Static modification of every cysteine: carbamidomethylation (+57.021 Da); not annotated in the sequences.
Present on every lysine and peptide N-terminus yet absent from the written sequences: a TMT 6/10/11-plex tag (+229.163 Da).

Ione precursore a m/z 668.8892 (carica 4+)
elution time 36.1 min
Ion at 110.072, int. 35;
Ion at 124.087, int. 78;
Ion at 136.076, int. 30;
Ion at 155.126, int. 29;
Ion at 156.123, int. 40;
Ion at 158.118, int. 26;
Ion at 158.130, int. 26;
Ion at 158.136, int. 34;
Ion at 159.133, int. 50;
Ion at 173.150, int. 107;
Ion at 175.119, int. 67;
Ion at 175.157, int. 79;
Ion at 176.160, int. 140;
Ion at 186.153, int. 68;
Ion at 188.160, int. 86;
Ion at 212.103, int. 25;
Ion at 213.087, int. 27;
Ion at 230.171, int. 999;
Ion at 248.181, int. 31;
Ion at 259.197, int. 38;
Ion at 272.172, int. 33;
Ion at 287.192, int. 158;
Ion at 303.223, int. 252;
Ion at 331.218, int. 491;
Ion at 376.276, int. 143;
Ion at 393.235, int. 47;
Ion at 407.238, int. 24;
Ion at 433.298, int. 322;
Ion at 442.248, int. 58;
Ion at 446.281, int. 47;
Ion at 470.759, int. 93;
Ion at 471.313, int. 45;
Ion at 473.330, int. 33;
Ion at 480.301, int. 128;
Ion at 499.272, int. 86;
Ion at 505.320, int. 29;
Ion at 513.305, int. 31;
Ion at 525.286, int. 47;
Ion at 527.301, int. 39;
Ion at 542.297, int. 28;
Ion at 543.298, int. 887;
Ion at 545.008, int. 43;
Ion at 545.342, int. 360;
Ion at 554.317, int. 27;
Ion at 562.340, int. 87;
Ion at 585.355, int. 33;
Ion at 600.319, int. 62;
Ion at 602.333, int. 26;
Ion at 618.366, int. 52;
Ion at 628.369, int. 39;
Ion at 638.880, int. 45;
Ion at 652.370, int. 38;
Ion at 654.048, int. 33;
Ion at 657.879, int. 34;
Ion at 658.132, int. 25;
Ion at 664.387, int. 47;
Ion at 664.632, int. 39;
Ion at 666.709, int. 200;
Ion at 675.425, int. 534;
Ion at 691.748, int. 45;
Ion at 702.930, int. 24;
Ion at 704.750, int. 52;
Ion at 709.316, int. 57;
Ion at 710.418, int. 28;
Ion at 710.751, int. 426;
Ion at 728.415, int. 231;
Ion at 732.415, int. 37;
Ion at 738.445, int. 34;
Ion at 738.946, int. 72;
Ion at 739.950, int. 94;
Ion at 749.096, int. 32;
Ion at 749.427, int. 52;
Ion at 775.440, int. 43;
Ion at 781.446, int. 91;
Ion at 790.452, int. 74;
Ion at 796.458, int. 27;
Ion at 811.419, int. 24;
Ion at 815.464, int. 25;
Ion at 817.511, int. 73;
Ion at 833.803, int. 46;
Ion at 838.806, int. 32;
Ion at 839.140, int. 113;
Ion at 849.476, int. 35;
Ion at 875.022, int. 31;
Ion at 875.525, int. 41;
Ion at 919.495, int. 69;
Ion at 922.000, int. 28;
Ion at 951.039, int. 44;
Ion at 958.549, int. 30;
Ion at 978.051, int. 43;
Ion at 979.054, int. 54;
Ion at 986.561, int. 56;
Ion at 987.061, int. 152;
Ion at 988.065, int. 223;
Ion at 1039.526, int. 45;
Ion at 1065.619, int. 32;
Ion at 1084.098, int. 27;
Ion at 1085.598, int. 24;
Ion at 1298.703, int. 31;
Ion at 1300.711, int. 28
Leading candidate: TPN(+0.98)GPNIDKKEDLEGK
Posterior probability: 0.98
Modifications: deamidation on N3
Chemical formula: C106[13C]16H202N24[15N]4O37
Theoretical neutral mass: 2671.5204 Da
Precursor mass error: +2.7 ppm
Backbone bonds with an ion: 14 of 15
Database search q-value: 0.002
From protein: Heat shock protein 105 kDa (Hsph1, Q61699)
Protein positions: 816-831
Order not shown by the fragments: P5-N6
Assignments: int. PN 212.103, int. PN(+0.98) 213.087, intact tag 230.171, a1 303.223, b1 331.218, y1 376.276, y2 433.298, b3-H2O 525.286, b3 543.298, y8+++ 545.342, y3 562.340, b10+++ 585.355, b4 600.319, int. KED 602.333, b11+++ 628.369, y7++ 638.880, prec-H2O++++ 664.387, prec-NH3++++ 664.632, b12+++ 666.709, y4 675.425, y12+++ 691.748, y13+++ 710.751, y14+++ 749.096, y14+++ iso1 749.427, y15+++ 781.446, y5 790.452, b6 811.419, y8++ 817.511, y9++ 875.022, y9++ iso1 875.525, y6 919.495, b8 1039.526, y13++ 1065.619

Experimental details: Species sampled: Mus musculus. Conditions of this sample: strain: C57BL/6 background; material: tibialis anterior muscle; health: mixed: healthy and Duchenne muscular dystrophy models; time: 16 weeks of age; multiplexed genotypes: wild type, mdx, mdx52 (3 mice each); fraction: IEF fraction 43. Digestion was done with trypsin. MS/MS on Q Exactive, fragmentation by HCD.